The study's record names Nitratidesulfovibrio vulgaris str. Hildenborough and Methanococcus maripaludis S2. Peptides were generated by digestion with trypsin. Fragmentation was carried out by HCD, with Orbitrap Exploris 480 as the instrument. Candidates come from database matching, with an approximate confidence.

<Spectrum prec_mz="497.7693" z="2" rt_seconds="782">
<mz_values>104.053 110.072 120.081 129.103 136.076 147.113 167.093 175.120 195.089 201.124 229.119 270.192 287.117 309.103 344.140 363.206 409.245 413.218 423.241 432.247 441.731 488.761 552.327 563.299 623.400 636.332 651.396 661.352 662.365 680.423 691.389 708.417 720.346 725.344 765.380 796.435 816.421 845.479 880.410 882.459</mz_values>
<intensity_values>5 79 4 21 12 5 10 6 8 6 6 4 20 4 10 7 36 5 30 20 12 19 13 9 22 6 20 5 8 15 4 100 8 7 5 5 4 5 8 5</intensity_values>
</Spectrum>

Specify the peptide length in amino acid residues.
The peptide has 10 residues.

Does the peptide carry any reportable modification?
The answer is no.

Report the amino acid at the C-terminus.
M = methionine.

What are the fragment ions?
mz,ion
104.053,immonium M
110.072,immonium H
167.093,int GH-CO
195.089,int GH
270.192,b2+
287.117,y2+
344.140,y3+
423.241,b9++
488.761,precursor-H2O++
552.327,b6+
623.400,a7+
651.396,b7+
680.423,a8+
691.389,b8-NH3+
708.417,b8+
725.344,y8+
845.479,b9+

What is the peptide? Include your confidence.
RLPAGGVGHM
Estimated probability: 99%